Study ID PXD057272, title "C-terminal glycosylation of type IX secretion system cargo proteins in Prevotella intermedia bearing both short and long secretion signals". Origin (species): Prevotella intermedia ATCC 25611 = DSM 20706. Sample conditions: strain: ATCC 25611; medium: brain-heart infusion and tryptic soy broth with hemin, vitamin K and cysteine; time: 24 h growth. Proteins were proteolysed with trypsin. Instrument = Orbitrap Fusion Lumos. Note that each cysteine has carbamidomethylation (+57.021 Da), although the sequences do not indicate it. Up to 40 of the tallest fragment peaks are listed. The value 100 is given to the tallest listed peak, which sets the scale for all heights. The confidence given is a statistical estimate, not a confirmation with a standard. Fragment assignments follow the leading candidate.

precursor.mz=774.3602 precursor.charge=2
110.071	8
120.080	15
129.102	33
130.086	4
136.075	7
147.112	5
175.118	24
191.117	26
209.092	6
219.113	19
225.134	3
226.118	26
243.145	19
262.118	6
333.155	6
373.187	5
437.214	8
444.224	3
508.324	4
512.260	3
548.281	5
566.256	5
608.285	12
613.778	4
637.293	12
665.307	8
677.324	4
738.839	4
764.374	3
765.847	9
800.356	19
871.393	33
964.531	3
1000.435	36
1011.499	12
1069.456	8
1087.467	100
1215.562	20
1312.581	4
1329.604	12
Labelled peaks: F immonium = 120.080 | Y immonium = 136.075 | y1 = 175.118 | a2 = 191.117 | b2 = 219.113 | int(NK) = 243.145 | int(FN) = 262.118 | b3 = 333.155 | y3 = 437.214 | b4-NH3 = 444.224 | b5 = 548.281 | y4 = 566.256 | y10++ = 608.285 | y5 = 637.293 | y11++ = 665.307 | b6 = 677.324 | y12++ = 738.839 | prec-NH3++ = 765.847 | y6 = 800.356 | y7 = 871.393 | y8 = 1000.435 | y9-H2O = 1069.456 | y9 = 1087.467 | y10 = 1215.562 | y11-NH3 = 1312.581 | y11 = 1329.604
Interpretation: AFNKSEAYAEFDR (99%)
PTMs: none | Bond coverage: 11 of 12 | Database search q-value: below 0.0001